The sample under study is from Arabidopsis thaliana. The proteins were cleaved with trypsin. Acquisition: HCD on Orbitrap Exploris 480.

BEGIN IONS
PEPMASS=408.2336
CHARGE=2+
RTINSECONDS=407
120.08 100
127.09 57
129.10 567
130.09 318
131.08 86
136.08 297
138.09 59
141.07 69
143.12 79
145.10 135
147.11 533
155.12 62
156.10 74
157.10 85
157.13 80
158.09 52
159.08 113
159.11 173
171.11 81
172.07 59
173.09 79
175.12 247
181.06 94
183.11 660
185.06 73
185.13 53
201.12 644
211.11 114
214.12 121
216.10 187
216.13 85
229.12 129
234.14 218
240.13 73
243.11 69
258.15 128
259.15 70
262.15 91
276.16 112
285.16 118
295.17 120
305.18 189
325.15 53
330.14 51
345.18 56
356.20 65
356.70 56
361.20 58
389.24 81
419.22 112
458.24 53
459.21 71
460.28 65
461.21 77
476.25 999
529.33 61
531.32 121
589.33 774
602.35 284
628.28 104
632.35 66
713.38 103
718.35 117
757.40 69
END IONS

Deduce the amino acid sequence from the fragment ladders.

Precursor: m/z 408.2336; charge: 2+; neutral mass: 814.453 Da.

y ions: C-terminus first, starting mass water plus a proton (19.018):
y1 147.11: +128.09 = K
y2 276.16: +129.05 = E
y3 389.24: +113.08 = L/I
y4 460.28: +71.04 = A
y5 531.32: +71.04 = A
y6 602.35: +71.03 = A
From the final y ion to the full peptide (MH+): 213.11 = a mass that would fit G + R, or N + V

b series from the N-terminal end, starting value H+ (1.007):
b2 214.12: +213.11 = a mass that would fit G + R, or N + V
b3 285.16: +71.04 = A
b4 356.20: +71.04 = A

That gives [213.11 Da]AAALEK; these steps do not settle the rest. L is written for L/I.

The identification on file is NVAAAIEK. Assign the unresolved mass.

213.11 = NV (calculated 213.111)
The whole peptide comes to 814.455 Da, against 814.453 measured.

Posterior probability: 0.99
Ion assignments: 147.11 = y_1, 276.16 = y_2, 389.24 = y_3, 460.28 = y_4, 531.32 = y_5, 602.35 = y_6, 214.12 = b_2, 285.16 = b_3, 356.20 = b_4, 129.10 = y_1-18, 130.09 = y_1-17, 258.15 = y_2-18